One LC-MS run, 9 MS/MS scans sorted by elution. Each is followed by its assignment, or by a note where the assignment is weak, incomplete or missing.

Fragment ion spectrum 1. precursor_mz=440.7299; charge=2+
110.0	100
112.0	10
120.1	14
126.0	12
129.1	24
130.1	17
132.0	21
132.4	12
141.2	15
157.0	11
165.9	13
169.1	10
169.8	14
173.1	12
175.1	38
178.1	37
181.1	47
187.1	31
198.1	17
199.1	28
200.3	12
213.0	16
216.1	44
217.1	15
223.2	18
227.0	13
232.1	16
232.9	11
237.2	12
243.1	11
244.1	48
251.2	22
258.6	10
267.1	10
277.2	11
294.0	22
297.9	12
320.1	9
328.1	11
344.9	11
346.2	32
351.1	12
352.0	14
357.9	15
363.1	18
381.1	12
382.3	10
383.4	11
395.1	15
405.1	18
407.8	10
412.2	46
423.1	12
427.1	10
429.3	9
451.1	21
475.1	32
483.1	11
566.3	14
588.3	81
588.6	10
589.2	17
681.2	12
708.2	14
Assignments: nothing assigned
Rank 1: not identified
Measured neutral mass: 879.445 Da

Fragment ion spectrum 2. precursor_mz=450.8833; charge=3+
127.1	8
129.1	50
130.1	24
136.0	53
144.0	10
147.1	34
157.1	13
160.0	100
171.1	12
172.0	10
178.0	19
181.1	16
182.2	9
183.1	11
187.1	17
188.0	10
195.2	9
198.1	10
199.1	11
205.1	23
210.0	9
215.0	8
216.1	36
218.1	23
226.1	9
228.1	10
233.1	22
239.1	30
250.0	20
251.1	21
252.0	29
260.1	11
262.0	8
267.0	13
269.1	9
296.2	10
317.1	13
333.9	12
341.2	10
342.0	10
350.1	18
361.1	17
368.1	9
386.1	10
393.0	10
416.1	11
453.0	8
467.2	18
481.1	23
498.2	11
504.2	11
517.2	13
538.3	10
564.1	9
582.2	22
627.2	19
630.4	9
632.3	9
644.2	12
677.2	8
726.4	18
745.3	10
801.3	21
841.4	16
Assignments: y1+ +K = 147.1, y2+ +I = 260.1, y3+ +T = 361.1, y4+ +H = 498.2, y5+ +E = 627.2, y6+ +V = 726.4, y7+ +D = 841.4, b2+ +MT = 233.1, y1-H2O+ = 129.1, b2-H2O+ = 215.0, a2+ = 205.1, immonium Y = 136.0
Rank 1: MTNYDVEHTIK
ID confidence: 0.98
Calculated mass: 1349.6286 Da
Mass error: -0.4 ppm
Measured neutral mass: 1349.628 Da

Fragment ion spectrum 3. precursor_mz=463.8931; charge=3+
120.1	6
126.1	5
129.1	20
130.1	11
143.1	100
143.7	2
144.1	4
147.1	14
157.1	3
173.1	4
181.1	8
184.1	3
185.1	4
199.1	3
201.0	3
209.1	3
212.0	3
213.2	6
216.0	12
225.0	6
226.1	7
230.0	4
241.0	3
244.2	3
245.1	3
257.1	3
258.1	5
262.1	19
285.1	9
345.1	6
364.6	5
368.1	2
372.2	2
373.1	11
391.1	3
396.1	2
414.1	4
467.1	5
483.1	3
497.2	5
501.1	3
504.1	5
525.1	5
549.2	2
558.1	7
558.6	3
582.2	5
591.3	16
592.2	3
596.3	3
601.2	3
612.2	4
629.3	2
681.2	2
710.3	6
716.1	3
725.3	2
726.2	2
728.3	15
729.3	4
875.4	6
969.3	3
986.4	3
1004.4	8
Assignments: nothing assigned
Rank 1: unidentified
Measured neutral mass: 1388.657 Da

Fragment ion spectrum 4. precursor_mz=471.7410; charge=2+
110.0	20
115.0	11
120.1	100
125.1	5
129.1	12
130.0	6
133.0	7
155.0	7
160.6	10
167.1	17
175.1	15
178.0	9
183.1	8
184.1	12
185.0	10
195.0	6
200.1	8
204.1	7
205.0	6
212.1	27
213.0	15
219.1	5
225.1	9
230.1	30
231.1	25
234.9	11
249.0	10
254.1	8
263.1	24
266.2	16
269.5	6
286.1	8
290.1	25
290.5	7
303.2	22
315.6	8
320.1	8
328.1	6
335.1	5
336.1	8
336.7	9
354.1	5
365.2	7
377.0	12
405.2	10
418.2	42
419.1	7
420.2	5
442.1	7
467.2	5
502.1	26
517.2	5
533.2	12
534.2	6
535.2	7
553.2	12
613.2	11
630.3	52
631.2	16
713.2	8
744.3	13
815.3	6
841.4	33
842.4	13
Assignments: y1+ +R = 175.1, y4++ +VNH = 263.1, b3+ +KSS = 303.2, b4+ +D = 418.2, b5+ +V = 517.2, b3-NH3+ = 286.1, b6-H2O+ = 613.2, immonium H = 110.0, b4+ isotope = 419.1
Rank 1: KSSDVNHR
ID confidence: 0.35
Measured neutral mass: 941.467 Da

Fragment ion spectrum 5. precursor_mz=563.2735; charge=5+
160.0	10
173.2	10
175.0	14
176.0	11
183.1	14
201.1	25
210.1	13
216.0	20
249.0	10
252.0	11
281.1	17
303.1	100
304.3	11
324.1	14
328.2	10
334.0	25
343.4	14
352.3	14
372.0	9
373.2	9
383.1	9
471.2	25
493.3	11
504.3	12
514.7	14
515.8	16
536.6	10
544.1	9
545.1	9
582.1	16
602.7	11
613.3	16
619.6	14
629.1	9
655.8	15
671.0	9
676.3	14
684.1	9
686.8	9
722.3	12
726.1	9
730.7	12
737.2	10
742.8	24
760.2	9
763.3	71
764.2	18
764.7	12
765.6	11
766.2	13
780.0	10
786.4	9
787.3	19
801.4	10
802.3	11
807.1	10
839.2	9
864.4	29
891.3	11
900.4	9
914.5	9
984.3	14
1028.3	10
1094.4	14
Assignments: nothing assigned
Rank 1: none found
Measured neutral mass: 2811.331 Da

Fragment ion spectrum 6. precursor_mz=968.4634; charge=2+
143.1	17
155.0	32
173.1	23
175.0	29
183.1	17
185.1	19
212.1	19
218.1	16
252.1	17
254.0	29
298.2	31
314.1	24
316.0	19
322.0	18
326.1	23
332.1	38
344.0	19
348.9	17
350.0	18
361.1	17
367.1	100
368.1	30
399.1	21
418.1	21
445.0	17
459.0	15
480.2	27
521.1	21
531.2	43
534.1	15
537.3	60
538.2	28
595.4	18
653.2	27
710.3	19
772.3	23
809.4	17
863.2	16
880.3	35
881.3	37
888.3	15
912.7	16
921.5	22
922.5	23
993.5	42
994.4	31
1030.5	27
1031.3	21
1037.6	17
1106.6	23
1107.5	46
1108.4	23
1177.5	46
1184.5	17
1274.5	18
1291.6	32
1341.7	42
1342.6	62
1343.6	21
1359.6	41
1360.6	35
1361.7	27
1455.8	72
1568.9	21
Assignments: y2+ +AK = 218.1, y4+ +EA = 418.1, y5+ +L = 531.2, y7+ +QI = 772.3, y9+ +EE = 1030.5, y10+ +F = 1177.5, y11+ +N = 1291.6, b3+ +EAD = 316.0, b4+ +E = 445.0, b2-H2O+ = 183.1, b3-H2O+ = 298.2, b8-H2O+ = 888.3, a2+ = 173.1, b11-H2O+ or y11-NH3+ = 1274.5, y9+ isotope = 1031.3
Rank 1: EADESLNFEEQILEAAK
ID confidence: 0.90
Calculated mass: 1934.9109 Da
Mass error: +0.7 ppm
Measured neutral mass: 1934.912 Da

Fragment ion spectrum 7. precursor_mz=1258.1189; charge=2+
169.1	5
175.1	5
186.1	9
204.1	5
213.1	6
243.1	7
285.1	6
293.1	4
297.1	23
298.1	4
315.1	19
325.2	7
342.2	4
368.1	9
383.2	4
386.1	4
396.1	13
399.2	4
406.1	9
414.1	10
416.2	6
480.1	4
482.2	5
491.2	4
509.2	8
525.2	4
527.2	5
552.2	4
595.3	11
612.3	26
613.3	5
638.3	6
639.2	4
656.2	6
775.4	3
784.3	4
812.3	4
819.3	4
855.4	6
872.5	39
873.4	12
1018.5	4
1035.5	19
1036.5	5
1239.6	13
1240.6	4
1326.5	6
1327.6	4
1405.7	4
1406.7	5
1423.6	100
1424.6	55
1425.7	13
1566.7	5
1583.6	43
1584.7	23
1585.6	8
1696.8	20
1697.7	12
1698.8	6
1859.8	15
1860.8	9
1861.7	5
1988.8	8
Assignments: y1+ +R = 175.1, y3+ +QI = 416.2, y5+ +PV = 612.3, y6+ +Y = 775.4, y7+ +P = 872.5, y8+ +Y = 1035.5, y10+ +GF = 1239.6, y11+ +S = 1326.5, y12+ +P = 1423.6, y13+ +C[Carbamidomethyl] = 1583.6, y14+ +L = 1696.8, y15+ +Y = 1859.8, y16+ +E = 1988.8, b3+ +EGQ = 315.1, b4+ +V = 414.1, b5+ +L = 527.2, b6+ +E = 656.2, b7+ +Y = 819.3, y3-NH3+ = 399.2, y5-NH3+ = 595.3, y7-NH3+ = 855.4, y8-NH3+ = 1018.5, y12-H2O+ = 1405.7, y12-NH3+ = 1406.7, y13-NH3+ = 1566.7, b2-H2O+ = 169.1, b3-H2O+ = 297.1, b4-H2O+ = 396.1, b5-H2O+ = 509.2, b6-H2O+ = 638.3, a4+ = 386.1, y5+ isotope = 613.3, y7+ isotope = 873.4, y8+ isotope = 1036.5, y10+ isotope = 1240.6, y11+ isotope = 1327.6, y12+ isotope = 1424.6, y13+ isotope = 1584.7, y14+ isotope = 1697.7, y15+ isotope = 1860.8
Rank 1: EGQVLEYLC[Carbamidomethyl]PSGFYPYPVQIR
ID confidence: 0.99
Calculated mass: 2514.2253 Da
Mass error: -0.8 ppm
Measured neutral mass: 2514.223 Da

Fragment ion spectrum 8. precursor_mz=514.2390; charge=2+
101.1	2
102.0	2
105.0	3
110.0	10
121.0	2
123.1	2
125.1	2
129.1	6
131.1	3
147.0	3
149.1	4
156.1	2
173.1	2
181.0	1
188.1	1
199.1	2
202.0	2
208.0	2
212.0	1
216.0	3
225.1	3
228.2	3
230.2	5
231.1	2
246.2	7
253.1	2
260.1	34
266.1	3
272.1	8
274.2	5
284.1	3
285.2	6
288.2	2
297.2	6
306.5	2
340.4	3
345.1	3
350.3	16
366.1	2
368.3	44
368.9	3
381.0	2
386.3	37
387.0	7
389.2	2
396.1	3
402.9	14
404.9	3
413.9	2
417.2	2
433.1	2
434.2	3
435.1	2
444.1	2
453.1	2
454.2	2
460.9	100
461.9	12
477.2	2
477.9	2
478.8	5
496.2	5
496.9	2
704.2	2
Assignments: nothing assigned
Rank 1: no reliable match
Measured neutral mass: 1026.463 Da

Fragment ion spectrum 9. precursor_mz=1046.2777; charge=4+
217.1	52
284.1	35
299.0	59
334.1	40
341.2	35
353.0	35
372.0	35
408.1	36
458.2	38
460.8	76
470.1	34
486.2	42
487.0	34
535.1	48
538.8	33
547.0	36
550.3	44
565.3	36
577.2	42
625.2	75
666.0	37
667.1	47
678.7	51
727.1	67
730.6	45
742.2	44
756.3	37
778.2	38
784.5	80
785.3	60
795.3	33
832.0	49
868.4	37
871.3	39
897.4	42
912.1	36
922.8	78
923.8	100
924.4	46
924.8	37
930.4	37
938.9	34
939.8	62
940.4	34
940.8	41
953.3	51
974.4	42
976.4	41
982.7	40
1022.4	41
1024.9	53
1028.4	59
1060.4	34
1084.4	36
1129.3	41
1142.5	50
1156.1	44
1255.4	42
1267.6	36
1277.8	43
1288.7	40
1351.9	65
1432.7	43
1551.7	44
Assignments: nothing assigned
Rank 1: unknown
Measured neutral mass: 4181.082 Da

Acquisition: Digest: trypsin. Fragmentation: HCD. Low-resolution MS/MS; allow 0.5 m/z on fragment masses.